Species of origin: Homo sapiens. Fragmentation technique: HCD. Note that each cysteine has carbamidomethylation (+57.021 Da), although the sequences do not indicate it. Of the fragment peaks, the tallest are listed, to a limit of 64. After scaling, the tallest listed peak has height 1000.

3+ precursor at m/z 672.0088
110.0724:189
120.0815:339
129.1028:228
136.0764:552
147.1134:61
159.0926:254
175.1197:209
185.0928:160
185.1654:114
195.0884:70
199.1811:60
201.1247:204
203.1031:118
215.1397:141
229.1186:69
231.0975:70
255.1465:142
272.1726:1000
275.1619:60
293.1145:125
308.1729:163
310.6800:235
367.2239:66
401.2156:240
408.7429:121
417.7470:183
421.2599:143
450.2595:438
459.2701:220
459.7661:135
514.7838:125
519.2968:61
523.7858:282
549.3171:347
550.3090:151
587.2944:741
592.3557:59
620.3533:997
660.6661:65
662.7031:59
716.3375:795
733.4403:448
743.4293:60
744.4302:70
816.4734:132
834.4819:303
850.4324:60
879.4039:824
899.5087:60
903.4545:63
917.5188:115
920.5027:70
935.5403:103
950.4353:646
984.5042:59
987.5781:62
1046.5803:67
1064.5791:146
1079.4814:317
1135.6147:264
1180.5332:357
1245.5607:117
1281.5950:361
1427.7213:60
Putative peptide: HGILQALTTEAYEWEPR, probability 99%
Molecular formula: C91H136N24O28 | Calculated mass: 2012.9956 Da | Matched intensity: 78% | Bonds covered: 15 of 16 | From protein: ELMO domain-containing protein 3 (ELMOD3, Q96FG2) | Location: 50-66 | Measured neutral mass: 2013.005 Da | Order taken from the database: H1-G2
Annotated peaks:
y2: 272.1726
b6: 620.3533
y6: 879.4039
y5: 716.3375
y4: 587.2944
y7: 950.4353
imm. Y: 136.0764
b7: 733.4403
y9: 1180.5332
b5: 549.3171
y8: 1079.4814
b8: 834.4819
b10-H2O 2+: 523.7858
b11: 1135.6147
imm. W: 159.0926
y3: 401.2156
b6 2+: 310.6800
b9-H2O 2+: 459.2701
y1: 175.1197
imm. H: 110.0724
b8 2+: 417.7470
b3: 308.1729
internal TT-H2O: 185.0928
b10: 1064.5791
b4: 421.2599
y2-NH3: 255.1465
internal LT: 215.1397
b8-H2O: 816.4734
internal YE: 293.1145
b8-H2O 2+: 408.7429
internal TT: 203.1031
b9-H2O: 917.5188
b9: 935.5403
internal TE: 231.0975
b2: 195.0884
b7 2+: 367.2239
b13: 1427.7213
b5 2+: 275.1619
a6: 592.3557